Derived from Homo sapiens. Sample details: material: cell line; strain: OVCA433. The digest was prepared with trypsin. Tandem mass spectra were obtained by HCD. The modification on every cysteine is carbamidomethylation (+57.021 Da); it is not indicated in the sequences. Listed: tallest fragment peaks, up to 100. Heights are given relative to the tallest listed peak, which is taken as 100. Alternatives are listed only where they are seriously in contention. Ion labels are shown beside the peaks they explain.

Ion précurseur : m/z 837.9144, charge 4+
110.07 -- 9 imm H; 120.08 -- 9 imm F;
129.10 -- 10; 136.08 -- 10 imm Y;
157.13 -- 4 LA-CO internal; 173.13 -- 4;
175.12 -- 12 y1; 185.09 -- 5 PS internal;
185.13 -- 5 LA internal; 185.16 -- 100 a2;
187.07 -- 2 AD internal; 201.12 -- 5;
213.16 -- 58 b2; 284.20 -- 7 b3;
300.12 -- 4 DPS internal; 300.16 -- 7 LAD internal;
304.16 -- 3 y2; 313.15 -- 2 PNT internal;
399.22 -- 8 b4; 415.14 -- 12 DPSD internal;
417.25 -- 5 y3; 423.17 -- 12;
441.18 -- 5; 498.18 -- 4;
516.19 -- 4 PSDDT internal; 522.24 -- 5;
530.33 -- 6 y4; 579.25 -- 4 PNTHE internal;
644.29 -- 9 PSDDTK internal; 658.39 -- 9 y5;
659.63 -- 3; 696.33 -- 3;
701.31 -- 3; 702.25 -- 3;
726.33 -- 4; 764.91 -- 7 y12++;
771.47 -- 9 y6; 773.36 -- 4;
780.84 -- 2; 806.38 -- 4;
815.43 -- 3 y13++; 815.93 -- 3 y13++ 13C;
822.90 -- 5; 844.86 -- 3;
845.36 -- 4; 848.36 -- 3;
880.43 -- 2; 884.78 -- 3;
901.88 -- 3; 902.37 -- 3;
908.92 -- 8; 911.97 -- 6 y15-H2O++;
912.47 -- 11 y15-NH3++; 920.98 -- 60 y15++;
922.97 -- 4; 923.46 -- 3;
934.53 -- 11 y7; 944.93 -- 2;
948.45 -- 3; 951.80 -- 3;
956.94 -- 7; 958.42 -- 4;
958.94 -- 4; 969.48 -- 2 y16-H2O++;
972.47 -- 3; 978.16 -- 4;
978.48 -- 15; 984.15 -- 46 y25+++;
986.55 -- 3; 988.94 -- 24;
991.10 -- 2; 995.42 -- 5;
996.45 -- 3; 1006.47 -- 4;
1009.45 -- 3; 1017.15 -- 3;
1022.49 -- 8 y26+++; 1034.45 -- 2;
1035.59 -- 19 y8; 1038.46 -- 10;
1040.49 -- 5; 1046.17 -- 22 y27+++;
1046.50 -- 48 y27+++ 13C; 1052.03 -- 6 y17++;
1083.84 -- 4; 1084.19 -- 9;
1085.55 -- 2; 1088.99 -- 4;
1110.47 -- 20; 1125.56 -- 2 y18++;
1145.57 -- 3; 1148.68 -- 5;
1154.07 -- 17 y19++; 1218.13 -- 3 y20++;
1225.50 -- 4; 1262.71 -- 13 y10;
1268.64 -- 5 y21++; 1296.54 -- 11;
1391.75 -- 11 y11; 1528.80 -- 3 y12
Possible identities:
1. VLADPSDDTKGFFDPNTHENLTYLQLLER 0.70
2. VLADPSDDTKGFFDPNTHENLTYLQLLQ[Deamidated]R 0.20
Precursor neutral mass: 3347.628 Da